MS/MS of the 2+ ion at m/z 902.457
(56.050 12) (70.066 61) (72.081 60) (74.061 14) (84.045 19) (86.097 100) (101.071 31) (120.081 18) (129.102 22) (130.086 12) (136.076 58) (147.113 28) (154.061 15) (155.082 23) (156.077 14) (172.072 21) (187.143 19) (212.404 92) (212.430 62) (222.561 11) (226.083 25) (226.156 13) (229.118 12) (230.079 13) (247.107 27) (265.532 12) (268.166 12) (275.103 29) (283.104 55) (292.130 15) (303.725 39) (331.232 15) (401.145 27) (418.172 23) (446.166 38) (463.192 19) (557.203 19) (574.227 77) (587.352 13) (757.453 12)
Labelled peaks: 147.113 = y1 | 331.232 = y3 | 587.352 = y5 | 757.453 = y7 | 275.103 = b2 | 446.166 = b4 | 574.227 = b5 | 129.102 = y1-H2O | 130.086 = y1-NH3 | 557.203 = b5-NH3 | 84.045 = a1 | 247.107 = a2 | 418.172 = a4 | 155.082 = internal PG | 172.072 = internal GN | 463.192 = internal YGNQ | 70.066 = Imm-P | 72.081 = Imm-V | 86.097 = Imm-L/I | 101.071 = Imm-Q | 136.076 = Imm-Y
Sequences that fit:
  [Gln->pyro-Glu]-QYGNQPGVGYGIQQALK - high
Mods: cyclisation to pyroglutamate on the N-terminus | Monoisotopic mass: 1802.8951 Da | Bonds covered: 7 of 16 | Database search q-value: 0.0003 | Order not fixed by the main ion series: Q1-Y2, G3-N4, P6-Y10, G11-I12, A15-L16

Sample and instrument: Material from Fructobacillus tropaeoli was analysed. The protease here was trypsin. Instrument = Q Exactive HF; fragmentation = HCD.